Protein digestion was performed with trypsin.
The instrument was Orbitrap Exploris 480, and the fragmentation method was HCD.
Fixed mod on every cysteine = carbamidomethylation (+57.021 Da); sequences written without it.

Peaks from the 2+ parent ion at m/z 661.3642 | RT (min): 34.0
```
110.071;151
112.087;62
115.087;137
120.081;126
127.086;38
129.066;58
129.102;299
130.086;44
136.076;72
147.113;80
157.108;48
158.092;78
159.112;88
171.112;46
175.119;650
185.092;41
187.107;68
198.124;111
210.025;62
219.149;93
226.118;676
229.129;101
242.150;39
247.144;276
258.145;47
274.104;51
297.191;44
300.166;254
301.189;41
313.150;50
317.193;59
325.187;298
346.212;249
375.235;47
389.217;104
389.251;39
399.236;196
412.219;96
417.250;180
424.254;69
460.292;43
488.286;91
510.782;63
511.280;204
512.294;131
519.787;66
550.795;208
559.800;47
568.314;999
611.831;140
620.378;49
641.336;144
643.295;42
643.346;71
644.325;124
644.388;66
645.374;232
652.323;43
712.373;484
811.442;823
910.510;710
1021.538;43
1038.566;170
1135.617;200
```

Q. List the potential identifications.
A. VSPQVVAEHTVR (99%)

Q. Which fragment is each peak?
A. 110.071 = H immonium, 112.087 = R-NH3 immonium, 157.108 = y1-H2O, 158.092 = y1-NH3, 159.112 = a2, 171.112 = int VA, 175.119 = y1, 185.092 = int SP, 187.107 = b2, 198.124 = int PQ-CO, 226.118 = int PQ, 313.150 = int SPQ, 325.187 = int PQV, 375.235 = y3, 412.219 = b4, 424.254 = int PQVV, 510.782 = y9-H2O 2+, 512.294 = y4, 519.787 = y9 2+, 559.800 = y10-NH3 2+, 568.314 = y10 2+, 611.831 = y11 2+, 641.336 = y5, 712.373 = y6, 811.442 = y7, 910.510 = y8, 1021.538 = y9-NH3, 1038.566 = y9, 1135.617 = y10